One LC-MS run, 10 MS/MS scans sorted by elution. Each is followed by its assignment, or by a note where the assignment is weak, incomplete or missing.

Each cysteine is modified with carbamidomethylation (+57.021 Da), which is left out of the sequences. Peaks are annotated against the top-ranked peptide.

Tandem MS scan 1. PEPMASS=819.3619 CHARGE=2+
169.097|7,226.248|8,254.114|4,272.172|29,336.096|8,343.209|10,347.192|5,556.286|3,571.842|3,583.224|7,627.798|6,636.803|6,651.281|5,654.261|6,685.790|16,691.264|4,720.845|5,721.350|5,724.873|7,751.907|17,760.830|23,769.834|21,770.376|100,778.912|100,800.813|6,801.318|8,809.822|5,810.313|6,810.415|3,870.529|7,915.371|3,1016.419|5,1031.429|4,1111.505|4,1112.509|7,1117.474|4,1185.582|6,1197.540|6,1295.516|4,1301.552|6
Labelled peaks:
272.17  y2
343.21  y3
1031.43  y9
1295.52  b11
1197.54  b11-H3PO4
770.38  parent-H3PO4++
Putative peptide: GRLS(+79.97)IGEEEEDAPR - 60%

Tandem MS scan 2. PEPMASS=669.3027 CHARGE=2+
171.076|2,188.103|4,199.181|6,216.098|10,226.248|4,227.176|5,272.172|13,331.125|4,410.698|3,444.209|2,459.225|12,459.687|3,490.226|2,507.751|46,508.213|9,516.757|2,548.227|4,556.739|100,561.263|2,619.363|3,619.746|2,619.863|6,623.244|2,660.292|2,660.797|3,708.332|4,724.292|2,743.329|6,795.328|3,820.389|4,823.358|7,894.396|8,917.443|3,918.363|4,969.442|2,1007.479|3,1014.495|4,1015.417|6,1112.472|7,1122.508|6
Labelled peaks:
490.23  y4
561.26  y5
708.33  y6
823.36  y7
894.40  y8
1007.48  y9
1122.51  y10
216.10  b2
331.13  b3
444.21  b4
188.10  a2
660.29  parent-H2O++
660.80  parent-H2O++ isotope
Putative peptide: NTDLADFADNNK - 99%
Precursor mass error: +1.0 ppm
Matched intensity: 18%
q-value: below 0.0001

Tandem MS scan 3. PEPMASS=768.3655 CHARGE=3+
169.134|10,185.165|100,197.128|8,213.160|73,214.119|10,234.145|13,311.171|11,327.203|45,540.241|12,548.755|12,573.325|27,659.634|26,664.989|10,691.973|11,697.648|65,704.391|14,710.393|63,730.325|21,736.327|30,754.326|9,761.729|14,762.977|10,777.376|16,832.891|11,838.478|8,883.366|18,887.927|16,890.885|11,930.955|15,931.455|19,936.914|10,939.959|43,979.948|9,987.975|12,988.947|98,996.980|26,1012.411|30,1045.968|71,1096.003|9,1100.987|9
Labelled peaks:
234.15  y2
573.33  y5
838.48  y7
890.89  y15++
988.95  y17++
659.63  y17+++
1045.97  y18++
697.65  y18+++
213.16  b2
327.20  b3
730.33  y12-H2O++
777.38  y14-H3PO4++
939.96  y17-H3PO4++
979.95  y17-H2O++
996.98  y18-H3PO4++
185.17  a2
169.13  internal PV-CO
197.13  internal PV
214.12  internal VN
311.17  internal VNP
Putative peptide: IVNPVESSDVET(+79.97)DKHPIESK - 40%; IVNPVES(+79.97)SDVETDKHPIESK - 25%; IVNPVESS(+79.97)DVETDKHPIESK - 20%
The doubt is over which residue is modified.

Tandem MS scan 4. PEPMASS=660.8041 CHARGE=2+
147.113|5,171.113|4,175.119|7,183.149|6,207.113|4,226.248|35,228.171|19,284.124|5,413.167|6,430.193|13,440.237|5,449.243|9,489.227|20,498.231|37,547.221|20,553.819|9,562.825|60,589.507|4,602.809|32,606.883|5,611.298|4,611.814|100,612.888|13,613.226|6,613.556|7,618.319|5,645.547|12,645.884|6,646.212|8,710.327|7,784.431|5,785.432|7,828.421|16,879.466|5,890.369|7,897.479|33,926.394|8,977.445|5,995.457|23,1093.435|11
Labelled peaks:
175.12  y1
1093.44  y9
547.22  y9++
228.17  b2
618.32  y6-H3PO4
995.46  y9-H3PO4
498.23  y9-H3PO4++
611.81  parent-H3PO4++
Putative peptide: KVPS(+79.97)LS(+79.97)SLSSR - 30%; KVPS(+79.97)LSS(+79.97)LSSR - 25%; KVPS(+79.97)LSSLSS(+79.97)R - 15%; KVPS(+79.97)LSSLS(+79.97)SR - 10%
The doubt is over which residue is modified.

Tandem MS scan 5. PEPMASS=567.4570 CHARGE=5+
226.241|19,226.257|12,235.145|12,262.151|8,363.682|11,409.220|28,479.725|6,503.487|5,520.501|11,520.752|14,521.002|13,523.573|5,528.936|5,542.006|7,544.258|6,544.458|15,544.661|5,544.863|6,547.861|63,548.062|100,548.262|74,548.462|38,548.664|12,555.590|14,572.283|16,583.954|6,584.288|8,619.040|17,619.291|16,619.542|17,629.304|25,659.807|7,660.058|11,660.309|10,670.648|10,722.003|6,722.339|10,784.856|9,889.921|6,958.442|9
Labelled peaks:
262.15  y2
409.22  y3
572.28  y4
629.30  y5
363.68  y6++
555.59  b15+++
958.44  y8-H3PO4
479.73  y8-H3PO4++
235.15  a2
547.86  parent-H3PO4^5
548.06  parent-H3PO4^5 isotope
548.26  parent-H3PO4^5 2nd isotope
548.46  parent-H3PO4^5 3rd isotope
Putative peptide: VYHSHDGLAPHSHEPIYS(+79.97)PGYFSR - 90%
Precursor mass error: +1.4 ppm
Matched intensity: 60%

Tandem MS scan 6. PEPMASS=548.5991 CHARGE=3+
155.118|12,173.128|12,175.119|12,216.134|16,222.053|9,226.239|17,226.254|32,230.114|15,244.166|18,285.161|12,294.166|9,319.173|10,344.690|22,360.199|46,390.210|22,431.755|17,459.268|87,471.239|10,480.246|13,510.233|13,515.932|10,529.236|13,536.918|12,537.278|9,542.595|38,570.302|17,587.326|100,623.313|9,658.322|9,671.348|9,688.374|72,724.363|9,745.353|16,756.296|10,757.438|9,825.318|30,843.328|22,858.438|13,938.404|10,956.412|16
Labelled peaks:
175.12  y1
360.20  y3
459.27  y4
587.33  y5
294.17  y5++
688.37  y6
344.69  y6++
216.13  b2
756.30  b6
843.33  b7
956.41  b8
529.24  b9++
570.30  y5-NH3
671.35  y6-NH3
658.32  b6-H3PO4
745.35  b7-H3PO4
825.32  b7-H2O
858.44  b8-H3PO4
938.40  b8-H2O
480.25  b9-H3PO4++
542.60  parent-H2O+++
230.11  internal TQ
Putative peptide: SKFS(+79.97)PESLTQVNAR - 98%
Precursor mass error: +2.4 ppm
Matched intensity: 71%
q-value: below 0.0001

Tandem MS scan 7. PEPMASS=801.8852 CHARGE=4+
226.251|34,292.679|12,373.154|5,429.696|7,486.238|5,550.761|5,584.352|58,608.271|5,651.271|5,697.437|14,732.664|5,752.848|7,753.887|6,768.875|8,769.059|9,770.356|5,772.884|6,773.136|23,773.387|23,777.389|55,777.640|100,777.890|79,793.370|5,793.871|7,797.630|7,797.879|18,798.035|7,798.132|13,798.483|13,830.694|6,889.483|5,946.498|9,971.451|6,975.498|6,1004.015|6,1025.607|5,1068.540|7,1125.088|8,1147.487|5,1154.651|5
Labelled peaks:
584.35  y5
292.68  y5++
697.44  y6
798.48  y7
1025.61  y9
1154.65  y10
889.48  y16++
946.50  y17++
1004.02  y18++
1068.54  y19++
1125.09  y20++
651.27  b17+++
1147.49  b20++
373.15  b7-H3PO4++
429.70  b8-H3PO4++
486.24  b9-H3PO4++
550.76  b10-H3PO4++
608.27  b11-H3PO4++
777.39  parent-H3PO4++++
797.63  parent-NH3++++
777.64  parent-H3PO4++++ isotope
777.89  parent-H3PO4++++ 2nd isotope
797.88  parent-NH3++++ isotope
798.13  parent-NH3++++ 2nd isotope
Putative peptide: NS(+79.97)SAEHHILEDNSNSVHVENLTLPSRPK - 55%; NSS(+79.97)AEHHILEDNSNSVHVENLTLPSRPK - 35%
The doubt is over which residue is modified.

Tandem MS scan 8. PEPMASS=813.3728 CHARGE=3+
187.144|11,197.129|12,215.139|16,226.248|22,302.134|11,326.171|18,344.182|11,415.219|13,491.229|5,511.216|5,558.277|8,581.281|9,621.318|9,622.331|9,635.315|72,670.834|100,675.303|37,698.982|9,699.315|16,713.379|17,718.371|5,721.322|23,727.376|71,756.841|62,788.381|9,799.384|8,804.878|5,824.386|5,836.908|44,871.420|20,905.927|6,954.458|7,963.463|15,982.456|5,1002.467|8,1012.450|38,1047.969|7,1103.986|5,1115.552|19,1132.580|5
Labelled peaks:
622.33  y5
824.39  y7
788.38  y13++
836.91  y14++
1012.45  y17++
1047.97  y18++
698.98  y18+++
215.14  b2
344.18  b3
415.22  b4
871.42  y15-H3PO4++
963.46  y17-H3PO4++
1103.99  y19-NH3++
197.13  b2-H2O
326.17  b3-H2O
187.14  a2
302.13  internal TEA
699.32  y18+++ isotope
Putative peptide: ITEAPSS(+79.97)PPQFLEHSDGLNYR - 90%
Precursor mass error: +0.6 ppm
Matched intensity: 35%
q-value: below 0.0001

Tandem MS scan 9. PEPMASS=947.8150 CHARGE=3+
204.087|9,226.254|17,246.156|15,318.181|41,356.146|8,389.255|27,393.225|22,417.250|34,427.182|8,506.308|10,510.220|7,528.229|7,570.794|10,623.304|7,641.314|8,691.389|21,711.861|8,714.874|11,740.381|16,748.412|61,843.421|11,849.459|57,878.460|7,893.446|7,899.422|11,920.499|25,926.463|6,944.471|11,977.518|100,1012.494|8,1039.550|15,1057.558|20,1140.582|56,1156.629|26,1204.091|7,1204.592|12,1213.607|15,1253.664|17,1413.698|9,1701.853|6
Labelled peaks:
246.16  y2
393.23  y3
506.31  y4
691.39  y6
748.41  y7
849.46  y8
920.50  y9
977.52  y10
1140.58  y11
570.79  y11++
1253.66  y12
1413.70  y13
318.18  b3
417.25  b4
843.42  b8
944.47  b9
1057.56  b10
1156.63  b11
1701.85  b16
1204.09  y23-H2O++
1204.59  y23-NH3++
926.46  b9-H2O
1039.55  b10-H2O
389.26  a4
356.15  internal PEE
427.18  internal PEEA
528.23  internal PEEAT
641.31  internal PEEATI
Putative peptide: IGFVPEEATIVGNTCLYGATGGQIFAR - 99%
Precursor mass error: +2.3 ppm
Matched intensity: 84%
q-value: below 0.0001

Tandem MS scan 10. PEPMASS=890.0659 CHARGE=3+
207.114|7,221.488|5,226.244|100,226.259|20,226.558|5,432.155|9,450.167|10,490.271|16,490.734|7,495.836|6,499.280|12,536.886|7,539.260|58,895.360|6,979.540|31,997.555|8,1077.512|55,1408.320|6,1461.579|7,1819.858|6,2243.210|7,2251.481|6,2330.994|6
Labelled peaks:
490.73  y8++
1077.51  y9
539.26  y9++
450.17  b4
895.36  b8
979.54  y9-H3PO4
490.27  y9-H3PO4++
432.16  b4-H2O
Putative peptide: SM(+15.99)SQPNSFFSFDSLPPLS(+79.97)PSPFR - 30%; SM(+15.99)SQPNSFFSFDSLPPLSPS(+79.97)PFR - 25%
The doubt is over which residue is modified.

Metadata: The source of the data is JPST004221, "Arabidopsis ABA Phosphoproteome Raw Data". The sample was obtained from Arabidopsis thaliana. The sample was digested using trypsin. Instrument: Q Exactive, HCD.